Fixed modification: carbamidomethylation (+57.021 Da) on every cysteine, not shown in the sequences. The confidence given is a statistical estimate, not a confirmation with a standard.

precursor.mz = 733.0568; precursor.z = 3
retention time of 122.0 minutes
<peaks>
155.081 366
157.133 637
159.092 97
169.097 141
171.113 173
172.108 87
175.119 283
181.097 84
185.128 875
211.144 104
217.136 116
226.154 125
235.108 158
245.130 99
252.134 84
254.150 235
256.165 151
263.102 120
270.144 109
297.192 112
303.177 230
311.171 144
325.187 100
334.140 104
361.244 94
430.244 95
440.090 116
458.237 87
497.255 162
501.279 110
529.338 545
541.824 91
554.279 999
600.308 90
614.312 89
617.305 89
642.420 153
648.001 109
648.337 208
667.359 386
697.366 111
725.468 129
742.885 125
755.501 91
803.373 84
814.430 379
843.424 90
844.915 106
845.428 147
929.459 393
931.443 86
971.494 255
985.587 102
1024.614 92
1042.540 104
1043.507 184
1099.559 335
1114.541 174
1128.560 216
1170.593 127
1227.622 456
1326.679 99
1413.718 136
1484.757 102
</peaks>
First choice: ALAPGVGFASVGAGLDFLGGHQR
Assignment confidence: high, 99%
PTMs: none; Chemical formula: C99H153N29O28; Precursor error: +2.1 ppm; Intensity explained: 66%; Bonds covered: 16 of 22; Organism: Ruegeria pomeroyi; Measured neutral mass: 2196.149 Da; Order taken from the database: A1-L2, P4-F8, G20-H21
Peak identities:
mz,ion
155.081,internal-PG
157.133,a2
169.097,internal-AP
171.113,internal-GL
175.119,y1
185.128,b2
235.108,internal-DF-CO
254.150,internal-PGV
256.165,b3
263.102,internal-DF
303.177,y2
311.171,internal-PGVG
325.187,internal-APGV
458.237,internal-PGVGF
497.255,y4
554.279,y5
614.312,y12²⁺
648.001,y20³⁺
648.337,y20³⁺ M+1
667.359,y6
742.885,y15²⁺
814.430,y7
929.459,y8
971.494,y20²⁺
1042.540,y9
1099.559,y10
1170.593,y11
1227.622,y12
1326.679,y13
1413.718,y14
1484.757,y15

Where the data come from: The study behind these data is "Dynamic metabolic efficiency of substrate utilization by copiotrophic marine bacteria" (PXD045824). Organisms in this study: Alteromonas macleodii and Ruegeria pomeroyi DSS-3. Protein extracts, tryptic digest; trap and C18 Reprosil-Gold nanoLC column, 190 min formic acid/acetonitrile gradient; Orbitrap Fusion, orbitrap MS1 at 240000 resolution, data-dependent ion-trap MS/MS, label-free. Sample details: strain: DSS-3; material: cells; medium: acetate. Protein cleavage by trypsin. Analysis was carried out on Orbitrap Fusion.